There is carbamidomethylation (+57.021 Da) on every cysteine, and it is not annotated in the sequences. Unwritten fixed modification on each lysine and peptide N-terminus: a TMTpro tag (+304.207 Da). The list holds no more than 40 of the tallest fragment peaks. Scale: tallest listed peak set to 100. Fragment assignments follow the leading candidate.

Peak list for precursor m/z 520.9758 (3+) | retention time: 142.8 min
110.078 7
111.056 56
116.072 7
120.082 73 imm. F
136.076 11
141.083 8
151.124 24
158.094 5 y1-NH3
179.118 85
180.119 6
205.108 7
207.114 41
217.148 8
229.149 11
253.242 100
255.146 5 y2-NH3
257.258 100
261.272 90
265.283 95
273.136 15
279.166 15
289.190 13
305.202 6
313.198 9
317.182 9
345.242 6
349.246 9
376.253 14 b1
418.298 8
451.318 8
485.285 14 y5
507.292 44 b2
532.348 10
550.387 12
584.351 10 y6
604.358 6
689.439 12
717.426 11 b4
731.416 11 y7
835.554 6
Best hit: AMPLIFVGGVPR (almost certain, 99%)
PTMs: only the fixed ones
Molecular formula: C67[13C]7H122N16[15N]2O16S
Bond coverage: 6 of 11
Measured neutral mass: 1559.906 Da
Order not fixed by the main ion series: P3-L4, G8-R12

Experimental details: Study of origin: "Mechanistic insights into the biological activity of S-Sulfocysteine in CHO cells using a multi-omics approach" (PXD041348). The sample was prepared from Cricetulus griseus. Sample conditions: run type: fraction series; strain: CHO-K1 GS; material: cells; extract: tryptic peptides, high pH reversed-phase fraction; fraction: fraction 4. Proteolysis: trypsin. The instrument was timsTOF Pro.